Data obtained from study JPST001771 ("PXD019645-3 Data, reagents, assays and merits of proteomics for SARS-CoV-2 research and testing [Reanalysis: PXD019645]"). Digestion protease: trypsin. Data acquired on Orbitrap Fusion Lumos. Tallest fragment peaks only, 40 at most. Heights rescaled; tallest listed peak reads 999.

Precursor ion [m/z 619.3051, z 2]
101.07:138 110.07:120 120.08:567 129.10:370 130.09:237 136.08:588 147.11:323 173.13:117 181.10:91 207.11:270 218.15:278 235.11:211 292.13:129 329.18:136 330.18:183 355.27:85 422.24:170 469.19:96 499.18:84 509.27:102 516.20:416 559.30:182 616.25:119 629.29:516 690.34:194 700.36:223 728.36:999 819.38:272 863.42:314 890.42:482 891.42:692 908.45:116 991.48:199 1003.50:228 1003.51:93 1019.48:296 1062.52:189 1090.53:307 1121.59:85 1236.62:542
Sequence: FSLAEMHFQK (almost certain, 99%)
Modified residues: none
Bonds covered: 8 of 9
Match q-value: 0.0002
Measured neutral mass: 1236.596 Da
Order not shown by the fragments: F8-Q9
Peak assignments: 147.11 y1, 422.24 y3, 559.30 y4, 690.34 y5, 819.38 y6, 890.42 y7, 1003.51 y8, 1090.53 y9, 235.11 b2, 129.10 y1-H2O, 130.09 y1-NH3, 330.18 b3-H2O, 207.11 a2, 469.19 int(AEMH), 101.07 immonium Q, 110.07 immonium H, 120.08 immonium F